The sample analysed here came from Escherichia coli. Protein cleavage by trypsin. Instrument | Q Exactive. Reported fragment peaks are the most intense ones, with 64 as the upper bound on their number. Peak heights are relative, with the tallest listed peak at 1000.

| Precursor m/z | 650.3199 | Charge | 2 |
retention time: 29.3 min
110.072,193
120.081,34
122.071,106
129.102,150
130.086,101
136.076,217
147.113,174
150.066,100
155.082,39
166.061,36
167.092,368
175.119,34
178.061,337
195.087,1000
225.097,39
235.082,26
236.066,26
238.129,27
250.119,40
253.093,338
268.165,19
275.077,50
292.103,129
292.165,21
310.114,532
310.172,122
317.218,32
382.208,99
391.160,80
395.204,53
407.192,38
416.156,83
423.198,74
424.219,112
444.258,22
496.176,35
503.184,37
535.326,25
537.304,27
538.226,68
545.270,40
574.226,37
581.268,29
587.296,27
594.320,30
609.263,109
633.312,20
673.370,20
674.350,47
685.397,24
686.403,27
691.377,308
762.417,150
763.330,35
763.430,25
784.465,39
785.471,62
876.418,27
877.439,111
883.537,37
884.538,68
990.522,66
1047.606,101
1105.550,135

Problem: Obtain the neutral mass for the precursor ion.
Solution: It is 1298.625 Da, since (m/z − 1.00728) × 2 gives that value.

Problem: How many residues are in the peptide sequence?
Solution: 12 residues.

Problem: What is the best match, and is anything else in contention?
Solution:
1. GHDIDAPGLNYK: very high, 99%

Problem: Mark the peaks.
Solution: 110.072 [H immonium] | 129.102 [y1-H2O] | 130.086 [y1-NH3] | 136.076 [Y immonium] | 147.113 [y1] | 155.082 [int PG] | 167.092 [a2] | 195.087 [b2] | 225.097 [int HD-CO] | 253.093 [int HD] | 268.165 [int PGL] | 292.103 [b3-H2O] | 292.165 [y2-H2O] | 310.114 [b3] | 310.172 [y2] | 382.208 [int PGLN] | 395.204 [a4] | 407.192 [y3-NH3] | 423.198 [b4] | 424.219 [y3] | 537.304 [y4] | 538.226 [b5] | 545.270 [int PGLNY] | 581.268 [a6] | 594.320 [y5] | 609.263 [b6] | 674.350 [y6-NH3] | 691.377 [y6] | 762.417 [y7] | 763.330 [b8] | 876.418 [b9] | 877.439 [y8] | 990.522 [y9] | 1105.550 [y10]

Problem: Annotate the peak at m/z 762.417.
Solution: The peak at m/z 762.417 comes from y7, that is, the last 7 residues (APGLNYK), charge 1+.

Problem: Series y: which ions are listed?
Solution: y1, y2, y3, y4, y5, y6, y7, y8, y9 and y10.